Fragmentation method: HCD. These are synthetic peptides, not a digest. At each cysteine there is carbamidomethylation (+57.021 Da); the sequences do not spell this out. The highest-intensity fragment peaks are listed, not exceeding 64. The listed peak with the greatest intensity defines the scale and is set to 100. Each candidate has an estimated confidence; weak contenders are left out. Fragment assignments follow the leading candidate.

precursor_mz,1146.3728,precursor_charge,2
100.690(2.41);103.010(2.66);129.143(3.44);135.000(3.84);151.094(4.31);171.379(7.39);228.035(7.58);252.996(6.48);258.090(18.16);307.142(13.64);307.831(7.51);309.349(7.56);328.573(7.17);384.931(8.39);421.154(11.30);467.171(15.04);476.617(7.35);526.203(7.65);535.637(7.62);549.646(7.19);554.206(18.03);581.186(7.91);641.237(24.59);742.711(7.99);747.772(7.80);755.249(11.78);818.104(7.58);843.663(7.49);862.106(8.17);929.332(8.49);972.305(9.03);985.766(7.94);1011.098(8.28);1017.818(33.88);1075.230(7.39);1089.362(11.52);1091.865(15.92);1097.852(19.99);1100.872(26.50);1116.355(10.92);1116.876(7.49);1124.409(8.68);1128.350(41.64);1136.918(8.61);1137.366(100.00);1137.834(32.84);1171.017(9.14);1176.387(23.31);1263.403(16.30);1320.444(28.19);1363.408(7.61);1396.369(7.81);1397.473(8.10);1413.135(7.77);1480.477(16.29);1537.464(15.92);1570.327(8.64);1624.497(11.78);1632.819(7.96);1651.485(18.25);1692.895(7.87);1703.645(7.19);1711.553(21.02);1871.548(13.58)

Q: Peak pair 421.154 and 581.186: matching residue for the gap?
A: The spacing comes out at 160.032. That corresponds to cysteine (C) with carbamidomethylation, residue mass 160.031.

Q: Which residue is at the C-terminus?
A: Lysine (K).

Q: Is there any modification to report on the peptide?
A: No, there is none to report.

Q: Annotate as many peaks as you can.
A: 307.142 [y2 +CK]; 467.171 [y3 +C]; 554.206 [y4 +S]; 641.237 [y5 +S]; 929.332 [y7 +CQ]; 1089.362 [y8 +C]; 1176.387 [y9 +S]; 1263.403 [y10 +S]; 1320.444 [y11 +G]; 1480.477 [y12 +C]; 1624.497 [y14 +SG]; 1711.553 [y15 +S]; 1017.818 [y17 2+ +YC]; 1097.852 [y18 2+ +C]; 258.090 [b2 +PC]; 421.154 [b3 +Y]; 581.186 [b4 +C]; 755.249 [b6 +SS]; 972.305 [b8 +GC]; 1116.355 [b10 +GS]; 1363.408 [b12 +SC]; 1651.485 [b14 +CQ]; 1137.366 [p-H2O 2+]

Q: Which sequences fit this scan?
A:
1. PCYCSSGCGSSCCQSSCCK - 99%

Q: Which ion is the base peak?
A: The peak at m/z 1137.366 comes from p-H2O 2+, that is, the whole peptide after loss of water.

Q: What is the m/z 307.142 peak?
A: The signal at m/z 307.142 corresponds to y2, namely the last 2 residues (CK), charge 1+.